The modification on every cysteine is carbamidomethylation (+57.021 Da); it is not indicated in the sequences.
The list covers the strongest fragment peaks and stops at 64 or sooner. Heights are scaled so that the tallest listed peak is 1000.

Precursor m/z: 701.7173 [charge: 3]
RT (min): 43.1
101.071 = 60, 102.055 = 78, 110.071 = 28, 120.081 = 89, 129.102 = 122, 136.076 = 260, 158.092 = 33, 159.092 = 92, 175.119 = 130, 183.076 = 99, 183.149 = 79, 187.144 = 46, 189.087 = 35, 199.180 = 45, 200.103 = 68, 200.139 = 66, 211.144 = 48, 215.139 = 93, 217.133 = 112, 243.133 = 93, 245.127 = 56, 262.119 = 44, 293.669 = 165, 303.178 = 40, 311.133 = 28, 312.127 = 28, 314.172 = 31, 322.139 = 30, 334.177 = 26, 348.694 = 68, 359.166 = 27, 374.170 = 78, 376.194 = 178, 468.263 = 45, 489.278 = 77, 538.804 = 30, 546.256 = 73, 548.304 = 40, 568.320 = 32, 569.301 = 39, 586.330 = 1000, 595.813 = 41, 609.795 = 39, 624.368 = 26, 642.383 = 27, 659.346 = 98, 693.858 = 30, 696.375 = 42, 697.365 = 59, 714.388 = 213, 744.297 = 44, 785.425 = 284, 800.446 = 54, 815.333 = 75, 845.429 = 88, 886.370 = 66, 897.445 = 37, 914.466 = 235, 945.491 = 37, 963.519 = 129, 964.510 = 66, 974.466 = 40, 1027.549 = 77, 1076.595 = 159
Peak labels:
y(1)+ +R 175.119
y(4)+ +GGS 376.194
y(5)+ +L 489.278
y(6)+ +P 586.330
y(6)++ 293.669
y(7)+ +Q 714.388
y(8)+ +A 785.425
y(9)+ +E 914.466
y(10)+ +I 1027.549
b(2)+ +AK 200.139
b(6)+ 642.383
b(8)+ +TG 800.446
b(9)+ +Y 963.519
b(10)+ +L 1076.595
b(10)++ 538.804
y(1)-NH3+ 158.092
y(2)-NH3+ 245.127
y(4)-NH3+ 359.166
y(6)-H2O+ 568.320
y(6)-NH3+ 569.301
y(7)-H2O+ 696.375
y(7)-NH3+ 697.365
y(7)-H2O++ 348.694
y(9)-NH3+ 897.445
b(6)-H2O+ 624.368
b(9)-H2O+ 945.491
int PL-CO 183.149
int TI-CO 187.144
int AQ 200.103
int PL 211.144
int TI 215.139
int IE 243.133
int IEA 314.172
int TGY 322.139
int GYL 334.177
Imm-Q 101.071
Imm-E 102.055
Imm-Y 136.076
Suggested sequence: AKVETITGYLIEAQPLGGSR (almost certain)
Formula: C93H155N25O30
Calculated mass: 2102.1372 Da
Precursor mass error: -3.4 ppm
Share of listed intensity explained: 73%

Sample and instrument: Sample organism: Salmo salar. Recorded for this sample: material: blood serum. The protease here was trypsin. These are HCD spectra acquired on Q Exactive.